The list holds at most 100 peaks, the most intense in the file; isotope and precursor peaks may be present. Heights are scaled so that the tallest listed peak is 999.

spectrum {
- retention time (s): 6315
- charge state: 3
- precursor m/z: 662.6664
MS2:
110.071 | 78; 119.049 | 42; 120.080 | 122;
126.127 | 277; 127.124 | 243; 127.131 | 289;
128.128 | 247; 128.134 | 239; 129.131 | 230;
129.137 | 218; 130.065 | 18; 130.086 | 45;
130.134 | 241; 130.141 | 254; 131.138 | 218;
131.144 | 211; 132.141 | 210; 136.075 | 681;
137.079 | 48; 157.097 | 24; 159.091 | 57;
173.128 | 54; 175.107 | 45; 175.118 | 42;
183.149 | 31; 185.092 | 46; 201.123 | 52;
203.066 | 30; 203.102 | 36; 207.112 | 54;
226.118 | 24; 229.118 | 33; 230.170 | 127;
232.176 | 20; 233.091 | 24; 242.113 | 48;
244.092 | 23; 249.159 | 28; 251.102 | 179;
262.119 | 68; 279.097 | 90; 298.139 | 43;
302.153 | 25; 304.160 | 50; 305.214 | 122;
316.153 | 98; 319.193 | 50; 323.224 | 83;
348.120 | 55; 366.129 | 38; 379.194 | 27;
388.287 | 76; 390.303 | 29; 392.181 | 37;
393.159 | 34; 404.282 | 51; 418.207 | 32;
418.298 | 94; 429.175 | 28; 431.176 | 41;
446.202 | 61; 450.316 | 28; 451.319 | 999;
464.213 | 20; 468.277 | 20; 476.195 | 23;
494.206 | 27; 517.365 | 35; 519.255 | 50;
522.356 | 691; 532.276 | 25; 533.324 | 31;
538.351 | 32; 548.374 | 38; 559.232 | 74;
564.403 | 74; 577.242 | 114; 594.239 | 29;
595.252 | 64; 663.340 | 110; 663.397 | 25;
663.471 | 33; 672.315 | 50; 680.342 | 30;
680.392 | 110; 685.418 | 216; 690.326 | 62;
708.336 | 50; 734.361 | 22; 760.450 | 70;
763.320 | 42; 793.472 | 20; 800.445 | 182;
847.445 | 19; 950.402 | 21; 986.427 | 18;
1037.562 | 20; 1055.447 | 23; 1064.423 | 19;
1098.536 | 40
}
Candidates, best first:
* TTGFGMIYDSLDYAK[+304.2071] (0.99)
Modified residues: a TMTpro tag on K15
Mass error: -0.2 ppm
Share of listed intensity explained: 75%
Source protein: Small ribosomal subunit protein eS24 (Rps24, P62849)
Location: 69-83
Neutral mass: 1984.977 Da
Assignments: 451.32 -> y1, 522.36 -> y2, 685.42 -> y3, 800.45 -> y4, 203.10 -> b2, 464.21 -> b5, 595.25 -> b6, 708.34 -> b7, 986.43 -> b9, 185.09 -> b2-18, 242.11 -> b3-18, 446.20 -> b5-18, 577.24 -> b6-18, 690.33 -> b7-18, 1055.45 -> b10-18, 175.11 -> a2, 680.34 -> a7, 173.13 -> internal SL-28, 201.12 -> internal SL, 203.07 -> internal DS, 229.12 -> internal LD, 251.10 -> internal YD-28, 262.12 -> internal GFG, 279.10 -> internal YD, 302.15 -> internal GMI, 348.12 -> internal YDS-18, 366.13 -> internal YDS, 392.18 -> internal IYD, 393.16 -> internal GFGM, 431.18 -> internal DSLD, 120.08 -> imm F, 136.08 -> imm Y, 305.21 -> cleaved tag, 126.13 -> reporter, 127.12 -> reporter, 127.13 -> reporter, 128.13 -> reporter, 128.13 -> reporter, 129.13 -> reporter, 129.14 -> reporter, 130.13 -> reporter, 130.14 -> reporter, 131.14 -> reporter, 131.14 -> reporter, 132.14 -> reporter, 137.08 -> imm Y isotope

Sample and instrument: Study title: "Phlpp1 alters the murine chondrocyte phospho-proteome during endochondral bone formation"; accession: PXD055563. Species of origin: Mus musculus. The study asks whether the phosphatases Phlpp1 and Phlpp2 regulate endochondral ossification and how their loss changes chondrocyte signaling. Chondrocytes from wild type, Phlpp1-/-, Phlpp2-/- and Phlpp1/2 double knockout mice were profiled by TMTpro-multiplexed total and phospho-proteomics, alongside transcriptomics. Sample details: material: chondrocytes; extract: total protein (unenriched); fraction: 01. The digesting enzyme was trypsin. MS instrument: Orbitrap Fusion Lumos.